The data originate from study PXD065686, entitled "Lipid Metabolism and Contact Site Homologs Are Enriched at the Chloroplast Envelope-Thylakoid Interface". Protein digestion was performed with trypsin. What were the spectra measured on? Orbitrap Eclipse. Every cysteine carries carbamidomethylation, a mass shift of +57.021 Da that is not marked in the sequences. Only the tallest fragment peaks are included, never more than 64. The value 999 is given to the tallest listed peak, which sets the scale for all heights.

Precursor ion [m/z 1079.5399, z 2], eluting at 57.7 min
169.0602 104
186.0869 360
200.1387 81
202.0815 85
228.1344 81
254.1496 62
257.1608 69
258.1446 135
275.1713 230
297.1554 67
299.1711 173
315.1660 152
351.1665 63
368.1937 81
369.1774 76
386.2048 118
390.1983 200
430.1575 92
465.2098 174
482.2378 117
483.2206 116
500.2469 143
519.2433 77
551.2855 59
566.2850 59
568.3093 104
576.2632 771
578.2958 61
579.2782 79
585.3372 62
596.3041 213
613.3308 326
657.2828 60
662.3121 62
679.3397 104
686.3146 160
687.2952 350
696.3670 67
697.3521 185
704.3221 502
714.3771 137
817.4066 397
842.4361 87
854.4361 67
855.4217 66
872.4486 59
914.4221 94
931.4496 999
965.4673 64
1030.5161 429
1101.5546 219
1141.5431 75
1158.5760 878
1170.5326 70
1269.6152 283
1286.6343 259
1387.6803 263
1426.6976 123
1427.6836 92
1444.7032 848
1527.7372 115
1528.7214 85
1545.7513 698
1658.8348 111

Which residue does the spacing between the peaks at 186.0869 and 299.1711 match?
The residue mass of leucine or isoleucine (L/I) is 113.0841, which matches the gap of 113.0842.

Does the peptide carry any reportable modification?
The answer is no.

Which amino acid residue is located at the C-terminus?
Lysine (K).

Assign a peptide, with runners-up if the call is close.
ANISNLTGTQGAVNIQGEDQK, probability 99%

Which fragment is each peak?
  275.1713 y2
  390.1983 y3
  519.2433 y4
  576.2632 y5
  704.3221 y6
  817.4066 y7
  931.4496 y8
  1030.5161 y9
  1101.5546 y10
  551.2855 y10^2+
  1158.5760 y11
  1286.6343 y12
  1387.6803 y13
  1444.7032 y14
  1545.7513 y15
  1658.8348 y16
  186.0869 b2
  299.1711 b3
  386.2048 b4
  500.2469 b5
  613.3308 b6
  714.3771 b7
  872.4486 b9
  257.1608 y2-H2O
  258.1446 y2-NH3
  686.3146 y6-H2O
  687.2952 y6-NH3
  914.4221 y8-NH3
  1141.5431 y11-NH3
  1269.6152 y12-NH3
  1426.6976 y14-H2O
  1427.6836 y14-NH3
  1527.7372 y15-H2O
  1528.7214 y15-NH3
  169.0602 b2-NH3
  368.1937 b4-H2O
  369.1774 b4-NH3
  482.2378 b5-H2O
  483.2206 b5-NH3
  596.3041 b6-NH3
  696.3670 b7-H2O
  697.3521 b7-NH3
  854.4361 b9-H2O
  855.4217 b9-NH3
  585.3372 a6
  200.1387 int. NI-CO
  202.0815 int. SN
  228.1344 int. NI
  297.1554 int. NIS-H2O
  315.1660 int. NIS
  430.1575 int. QGED

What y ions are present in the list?
y2, y3, y4, y5, y6, y7, y8, y9, y10, y11, y12, y13, y14, y15 and y16.